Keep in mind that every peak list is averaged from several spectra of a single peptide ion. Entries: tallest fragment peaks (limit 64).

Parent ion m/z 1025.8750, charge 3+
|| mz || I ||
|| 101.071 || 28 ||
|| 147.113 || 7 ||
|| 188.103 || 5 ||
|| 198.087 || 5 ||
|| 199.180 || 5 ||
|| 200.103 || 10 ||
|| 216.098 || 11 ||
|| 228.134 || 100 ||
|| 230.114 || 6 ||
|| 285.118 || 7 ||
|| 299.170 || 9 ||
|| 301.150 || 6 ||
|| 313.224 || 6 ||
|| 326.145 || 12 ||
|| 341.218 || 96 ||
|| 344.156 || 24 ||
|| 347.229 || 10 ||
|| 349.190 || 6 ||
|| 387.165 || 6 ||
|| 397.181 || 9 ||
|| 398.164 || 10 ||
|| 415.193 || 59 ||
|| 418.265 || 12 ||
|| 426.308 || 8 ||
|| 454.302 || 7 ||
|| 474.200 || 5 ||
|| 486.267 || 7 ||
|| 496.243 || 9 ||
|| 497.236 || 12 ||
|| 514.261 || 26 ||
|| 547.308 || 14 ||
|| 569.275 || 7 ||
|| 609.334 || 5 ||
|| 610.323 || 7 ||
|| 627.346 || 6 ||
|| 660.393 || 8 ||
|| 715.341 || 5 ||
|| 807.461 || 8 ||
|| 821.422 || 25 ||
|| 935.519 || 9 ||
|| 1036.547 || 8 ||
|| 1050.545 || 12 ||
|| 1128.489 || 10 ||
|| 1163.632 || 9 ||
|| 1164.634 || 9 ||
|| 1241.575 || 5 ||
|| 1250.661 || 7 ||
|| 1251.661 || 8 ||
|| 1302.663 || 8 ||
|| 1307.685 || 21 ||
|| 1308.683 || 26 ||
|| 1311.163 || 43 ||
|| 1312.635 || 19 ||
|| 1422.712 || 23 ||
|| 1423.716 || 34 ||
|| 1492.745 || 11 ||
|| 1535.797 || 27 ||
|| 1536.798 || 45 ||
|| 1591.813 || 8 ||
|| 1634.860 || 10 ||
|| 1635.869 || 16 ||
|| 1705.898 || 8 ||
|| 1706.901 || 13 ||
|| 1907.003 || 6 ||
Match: LNLIPSMASIQTTLVNN[Deamidated]EVSKPLFDMAK
Confidence in the match: about even
Next best: LNLIPSMASIQTTLVN[Deamidated]NEVSKPLFDMAK [about even]
Protein match: Protein YdgA (ydgA, P77804) | Protein positions: 109-136 | Organism: Escherichia coli
Fragment assignments (first sequence):
- imm Q, 101.071
- y1+, 147.113
- b2+, 228.134
- a3+, 313.224
- b3+, 341.218
- y3+, 349.190
- internal-PSMA, 387.165
- a4+, 426.308
- b4+, 454.302
- internal-PSMAS, 474.200
- y7+, 821.422
- y9+, 1036.547
- y24-H2O++, 1302.663

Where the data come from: Sample from Escherichia coli. Peptide fragmentation: HCD.